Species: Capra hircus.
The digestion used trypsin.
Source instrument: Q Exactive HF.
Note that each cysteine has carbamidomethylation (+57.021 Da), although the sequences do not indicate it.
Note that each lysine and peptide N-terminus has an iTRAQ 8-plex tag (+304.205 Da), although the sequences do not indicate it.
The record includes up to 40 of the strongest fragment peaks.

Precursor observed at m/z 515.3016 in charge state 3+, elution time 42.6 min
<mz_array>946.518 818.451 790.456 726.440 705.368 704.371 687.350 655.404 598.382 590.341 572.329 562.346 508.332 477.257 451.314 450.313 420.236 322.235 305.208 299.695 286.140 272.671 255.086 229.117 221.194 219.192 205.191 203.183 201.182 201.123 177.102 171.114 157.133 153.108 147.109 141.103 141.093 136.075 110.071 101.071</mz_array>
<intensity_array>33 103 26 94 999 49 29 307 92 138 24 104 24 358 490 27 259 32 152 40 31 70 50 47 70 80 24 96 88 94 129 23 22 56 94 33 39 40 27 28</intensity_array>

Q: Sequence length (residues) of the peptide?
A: Number of residues: 9.

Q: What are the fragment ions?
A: 171.114 -> int GI, 201.123 -> int ID-CO, 229.117 -> int ID, 286.140 -> int GID, 299.695 -> y2^2+, 305.208 -> intact tag, 420.236 -> b1, 451.314 -> y1, 477.257 -> b2, 562.346 -> a3, 572.329 -> b3-H2O, 590.341 -> b3, 598.382 -> y2, 655.404 -> y3, 705.368 -> b4, 726.440 -> y4, 790.456 -> a5, 818.451 -> b5

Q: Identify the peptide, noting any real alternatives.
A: DGIDLAGFK
Assignment confidence: 99%

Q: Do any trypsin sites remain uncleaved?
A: The peptide contains none.

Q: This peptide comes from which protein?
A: Collagen alpha-1(XIV) chain (COL14A1, A0A452FPV4), residues 1224 to 1232 (other genes whose proteins hold it: 7).